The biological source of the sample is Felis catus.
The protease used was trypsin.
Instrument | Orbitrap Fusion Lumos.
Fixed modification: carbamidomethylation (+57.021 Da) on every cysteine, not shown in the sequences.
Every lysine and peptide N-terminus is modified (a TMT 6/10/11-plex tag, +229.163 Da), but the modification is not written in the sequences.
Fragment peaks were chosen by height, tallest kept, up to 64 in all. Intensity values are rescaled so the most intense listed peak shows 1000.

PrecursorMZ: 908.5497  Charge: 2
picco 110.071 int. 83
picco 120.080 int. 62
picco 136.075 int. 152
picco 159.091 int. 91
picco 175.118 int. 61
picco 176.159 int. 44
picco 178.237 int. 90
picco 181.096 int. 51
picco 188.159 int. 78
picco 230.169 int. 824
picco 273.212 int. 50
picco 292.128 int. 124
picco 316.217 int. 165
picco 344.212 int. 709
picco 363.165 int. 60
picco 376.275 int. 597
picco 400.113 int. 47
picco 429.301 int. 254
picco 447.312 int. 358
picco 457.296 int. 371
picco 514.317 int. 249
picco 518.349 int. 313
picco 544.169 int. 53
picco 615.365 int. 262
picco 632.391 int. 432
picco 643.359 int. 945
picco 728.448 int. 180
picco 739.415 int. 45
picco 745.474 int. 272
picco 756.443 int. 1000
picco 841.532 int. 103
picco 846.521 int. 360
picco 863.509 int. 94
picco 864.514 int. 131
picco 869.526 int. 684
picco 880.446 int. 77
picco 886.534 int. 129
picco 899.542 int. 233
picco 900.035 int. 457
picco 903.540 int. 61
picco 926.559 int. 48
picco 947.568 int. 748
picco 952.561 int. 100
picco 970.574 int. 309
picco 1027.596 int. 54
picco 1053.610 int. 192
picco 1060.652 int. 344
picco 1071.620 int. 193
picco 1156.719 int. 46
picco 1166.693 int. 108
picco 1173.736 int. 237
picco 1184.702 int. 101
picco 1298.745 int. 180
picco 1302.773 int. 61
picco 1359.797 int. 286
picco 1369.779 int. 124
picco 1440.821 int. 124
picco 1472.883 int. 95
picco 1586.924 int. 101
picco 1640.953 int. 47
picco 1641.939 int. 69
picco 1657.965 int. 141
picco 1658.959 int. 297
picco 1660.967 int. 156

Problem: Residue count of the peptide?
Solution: Its length is 13 residues.

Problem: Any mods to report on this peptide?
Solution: No modification to report.

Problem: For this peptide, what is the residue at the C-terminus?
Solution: K, that is, lysine.

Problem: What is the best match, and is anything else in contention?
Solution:
1. NLGELITTLNAAK - almost certain, 99%

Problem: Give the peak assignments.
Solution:
230.169	tag ion
316.217	a1
344.212	b1
376.275	y1
429.301	a2
447.312	y2
457.296	b2
514.317	b3
518.349	y3
615.365	y4-NH3
632.391	y4
643.359	b4
728.448	y5-NH3
739.415	b5-NH3
745.474	y5
756.443	b5
841.532	a6
846.521	y6
869.526	b6
899.542	parent-H2O²⁺
900.035	parent-NH3²⁺
947.568	y7
952.561	b7-H2O
970.574	b7
1053.610	b8-H2O
1060.652	y8
1071.620	b8
1156.719	y9-NH3
1166.693	b9-H2O
1173.736	y9
1184.702	b9
1298.745	b10
1302.773	y10
1359.797	y11
1369.779	b11
1440.821	b12
1472.883	y12

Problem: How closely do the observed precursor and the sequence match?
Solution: The computed m/z is 908.5508; the error is therefore -1.3 ppm.

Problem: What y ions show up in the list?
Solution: y1, y2, y3, y4, y5, y6, y7, y8, y9, y10, y11 and y12.

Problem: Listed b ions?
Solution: b1, b2, b3, b4, b5, b6, b7, b8, b9, b10, b11 and b12.

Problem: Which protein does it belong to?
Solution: Triosephosphate isomerase (USP5, A0ABI7XRR2), residues 862 to 874.